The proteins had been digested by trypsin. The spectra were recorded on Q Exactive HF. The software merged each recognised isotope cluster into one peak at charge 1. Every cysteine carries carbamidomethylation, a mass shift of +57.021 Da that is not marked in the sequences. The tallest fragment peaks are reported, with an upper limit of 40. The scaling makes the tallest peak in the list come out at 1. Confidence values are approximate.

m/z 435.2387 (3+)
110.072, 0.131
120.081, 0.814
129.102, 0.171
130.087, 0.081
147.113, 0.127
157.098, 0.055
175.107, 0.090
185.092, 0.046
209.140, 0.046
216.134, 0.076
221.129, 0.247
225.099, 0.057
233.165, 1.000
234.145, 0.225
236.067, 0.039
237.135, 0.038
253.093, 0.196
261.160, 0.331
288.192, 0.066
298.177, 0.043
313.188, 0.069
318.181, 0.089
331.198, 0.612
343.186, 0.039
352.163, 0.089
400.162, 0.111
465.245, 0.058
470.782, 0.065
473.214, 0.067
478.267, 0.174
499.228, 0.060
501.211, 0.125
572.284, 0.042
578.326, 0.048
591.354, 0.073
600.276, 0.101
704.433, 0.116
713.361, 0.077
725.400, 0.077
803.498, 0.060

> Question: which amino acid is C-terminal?
That is lysine (K).

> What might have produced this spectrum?
TFDHVLLFPSK
P(correct): 99%
Close rivals: nothing close

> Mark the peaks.
- 233.165: internal LF-CO
- 120.081: F immonium
- 331.198: y3+
- 261.160: internal LF
- 221.129: a2+
- 234.145: y2+
- 253.093: internal DH
- 478.267: y4+
- 129.102: y1-H2O+
- 110.072: H immonium
- 147.113: y1+
- 501.211: b4+
- 704.433: y6+
- 400.162: internal FDH
- 600.276: b5+
- 352.163: internal DHV
- 130.087: y1-NH3+
- 713.361: b6+
- 216.134: y2-H2O+
- 591.354: y5+
- 313.188: y3-H2O+
- 473.214: a4+
- 470.782: y8++
- 803.498: y7+
- 499.228: internal FDHV
- 465.245: internal DHVL
- 225.099: internal DH-CO
- 157.098: y3-H2O++
- 185.092: internal PS
- 209.140: internal HV-CO
- 572.284: a5+
- 237.135: internal HV

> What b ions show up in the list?
b4, b5 and b6.

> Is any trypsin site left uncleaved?
It has none.

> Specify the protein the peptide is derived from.
Dolichyl-diphosphooligosaccharide--protein glycosyltransferase subunit WBP1 (BJF96_g5291, A0A2J8C3A3), residues 73 to 83.

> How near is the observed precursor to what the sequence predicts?
The m/z calculates to 435.2397, so the error is -2.3 ppm.